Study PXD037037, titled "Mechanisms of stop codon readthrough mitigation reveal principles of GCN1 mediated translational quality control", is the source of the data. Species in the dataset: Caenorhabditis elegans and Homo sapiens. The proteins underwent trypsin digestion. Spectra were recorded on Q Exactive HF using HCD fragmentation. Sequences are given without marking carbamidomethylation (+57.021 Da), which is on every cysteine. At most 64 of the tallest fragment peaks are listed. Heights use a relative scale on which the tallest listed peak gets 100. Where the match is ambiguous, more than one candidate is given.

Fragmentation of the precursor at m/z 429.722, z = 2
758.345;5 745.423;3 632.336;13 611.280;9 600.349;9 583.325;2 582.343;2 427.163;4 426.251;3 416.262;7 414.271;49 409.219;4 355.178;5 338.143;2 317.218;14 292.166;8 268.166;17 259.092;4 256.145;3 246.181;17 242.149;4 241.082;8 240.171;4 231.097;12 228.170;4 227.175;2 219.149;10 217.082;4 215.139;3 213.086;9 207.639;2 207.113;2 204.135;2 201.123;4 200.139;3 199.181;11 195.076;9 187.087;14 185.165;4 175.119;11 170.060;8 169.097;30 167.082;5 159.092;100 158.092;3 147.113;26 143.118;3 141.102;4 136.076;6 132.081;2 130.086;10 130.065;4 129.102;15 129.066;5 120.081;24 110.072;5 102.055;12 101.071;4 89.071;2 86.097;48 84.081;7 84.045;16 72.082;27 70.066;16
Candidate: EEWPAVK
Reliability: 99%
Molecular formula: C40H59N9O12
Protein: Probable glutathione S-transferase 7 (gst-7, P91253)
Residues: 37-43
Neutral mass: 857.429 Da
Assignments: {"70.066": "P immonium", "72.082": "V immonium", "84.045": "E-H2O immonium", "84.081": "K-NH3 immonium", "102.055": "a1", "129.102": "y1-H2O", "130.086": "y1-NH3", "141.102": "int PA-CO", "147.113": "y1", "159.092": "W immonium", "169.097": "int PA", "207.639": "y4^2", "228.170": "y2-H2O", "231.097": "a2", "241.082": "b2-H2O", "246.181": "y2", "259.092": "b2", "268.166": "int PAV", "292.166": "y5-NH3^2", "317.218": "y3", "355.178": "int WPA", "414.271": "y4", "427.163": "b3-H2O", "583.325": "y5-NH3", "600.349": "y5"}